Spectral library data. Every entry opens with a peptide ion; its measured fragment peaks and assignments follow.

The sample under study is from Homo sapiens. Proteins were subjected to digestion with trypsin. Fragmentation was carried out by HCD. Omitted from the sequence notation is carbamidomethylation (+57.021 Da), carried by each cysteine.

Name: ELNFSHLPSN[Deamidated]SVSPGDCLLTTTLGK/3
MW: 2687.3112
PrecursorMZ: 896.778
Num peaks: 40
185.129 94
204.134 116 y2+
215.139 88 a2+
519.317 72 y5+
605.278 71 b11-H2O++
616.308 99
620.362 139 y6+
638.333 999 y12++
681.853 329 y13++
728.334 120 b6+
733.456 109 y7+
751.353 146
813.421 67 a7+
823.406 99 b7-H2O+
841.420 272 b7+
846.534 69 y8+
879.398 72
931.424 70
949.450 65
999.480 131
1006.557 80 y9+
1051.573 67
1063.482 126
1075.454 78
1140.537 64 b10+
1141.530 68
1155.669 92
1176.565 165
1178.599 151 y11+
1195.557 102
1209.550 89 b11-H2O+
1227.562 117 b11+
1275.665 509 y12+
1308.624 94 b12-H2O+
1326.633 120 b12+
1362.708 167 y13+
1363.693 132
1395.652 156 b13-H2O+
1413.662 181 b13+
1415.644 91
Est. probability: 99%